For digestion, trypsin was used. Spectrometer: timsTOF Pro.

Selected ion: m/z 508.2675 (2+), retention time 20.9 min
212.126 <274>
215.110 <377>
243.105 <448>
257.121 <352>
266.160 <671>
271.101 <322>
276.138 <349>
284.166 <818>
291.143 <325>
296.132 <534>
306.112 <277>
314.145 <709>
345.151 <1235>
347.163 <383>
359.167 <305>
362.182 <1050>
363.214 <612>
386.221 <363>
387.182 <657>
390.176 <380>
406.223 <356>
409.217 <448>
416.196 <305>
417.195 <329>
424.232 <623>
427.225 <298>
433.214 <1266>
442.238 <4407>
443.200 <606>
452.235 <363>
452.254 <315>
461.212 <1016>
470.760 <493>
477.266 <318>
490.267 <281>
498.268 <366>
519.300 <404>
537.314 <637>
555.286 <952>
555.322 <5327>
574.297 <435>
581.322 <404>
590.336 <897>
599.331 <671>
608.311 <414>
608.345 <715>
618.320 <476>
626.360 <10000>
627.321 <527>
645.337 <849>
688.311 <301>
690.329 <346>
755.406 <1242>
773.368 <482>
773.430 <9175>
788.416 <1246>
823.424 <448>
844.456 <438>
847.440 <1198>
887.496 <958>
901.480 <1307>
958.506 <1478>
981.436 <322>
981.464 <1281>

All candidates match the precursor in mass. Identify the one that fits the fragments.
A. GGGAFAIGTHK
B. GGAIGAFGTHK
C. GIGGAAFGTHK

(A)
How many b and y ions does each candidate match? 11 for A, 5 for B and 5 for C.

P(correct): 99%
Peak assignments: 442.238 y4 | 555.322 y5 | 626.360 y6 | 773.430 y7 | 844.456 y8 | 901.480 y9 | 958.506 y10 | 243.105 b4 | 390.176 b5 | 461.212 b6 | 574.297 b7 | 266.160 y2-H2O | 424.232 y4-H2O | 537.314 y5-H2O | 608.345 y6-H2O | 755.406 y7-H2O | 443.200 b6-H2O | 362.182 a5 | 433.214 a6 | 296.132 GTH internal | 409.217 IGTH internal